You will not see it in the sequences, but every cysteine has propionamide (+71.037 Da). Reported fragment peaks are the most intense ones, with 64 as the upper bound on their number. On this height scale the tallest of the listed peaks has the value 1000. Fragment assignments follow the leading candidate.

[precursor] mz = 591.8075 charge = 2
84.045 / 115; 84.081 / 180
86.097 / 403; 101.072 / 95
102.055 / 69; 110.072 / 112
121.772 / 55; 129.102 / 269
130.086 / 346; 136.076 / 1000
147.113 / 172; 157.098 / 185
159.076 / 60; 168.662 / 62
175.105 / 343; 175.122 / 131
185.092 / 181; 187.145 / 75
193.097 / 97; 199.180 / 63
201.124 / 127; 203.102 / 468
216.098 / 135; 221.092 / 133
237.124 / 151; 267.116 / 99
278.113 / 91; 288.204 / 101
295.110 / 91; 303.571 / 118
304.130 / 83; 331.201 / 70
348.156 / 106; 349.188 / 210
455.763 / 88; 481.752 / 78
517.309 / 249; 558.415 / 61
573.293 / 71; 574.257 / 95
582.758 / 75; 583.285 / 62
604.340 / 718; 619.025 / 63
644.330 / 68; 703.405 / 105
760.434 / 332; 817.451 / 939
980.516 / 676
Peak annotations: 175.122 [y1], 288.204 [y2], 517.309 [y5], 604.340 [y6], 703.405 [y7], 760.434 [y8], 817.451 [y9], 980.516 [y10], 203.102 [b2], 481.752 [y10-H2O++], 185.092 [b2-H2O], 348.156 [b3-H2O], 175.105 [a2], 129.102 [int GV-CO], 157.098 [int GV], 159.076 [int GT], 193.097 [int YG-CO], 221.092 [int YG], 278.113 [int YGG], 86.097 [imm L/I], 136.076 [imm Y]
Candidates:
* TTYGGVSGTAIR [0.99]
Bonds covered: 8 of 11
From protein: Dihydropyrimidine dehydrogenase [NADP(+)] (DPYD, Q28007)
Protein positions: 760-771
Species: Bos taurus
Precursor neutral mass: 1181.600 Da
Order not fixed by the main ion series: G8-A10

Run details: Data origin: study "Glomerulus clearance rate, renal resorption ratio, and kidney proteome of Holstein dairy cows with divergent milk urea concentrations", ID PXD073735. Derived from Bos taurus. The sample: strain: German Holstein; material: kidney cortex and medulla; medium: total mixed ration, 15% crude protein. Cleavage enzyme: trypsin. The experiment used Q Exactive HF as its mass spectrometer.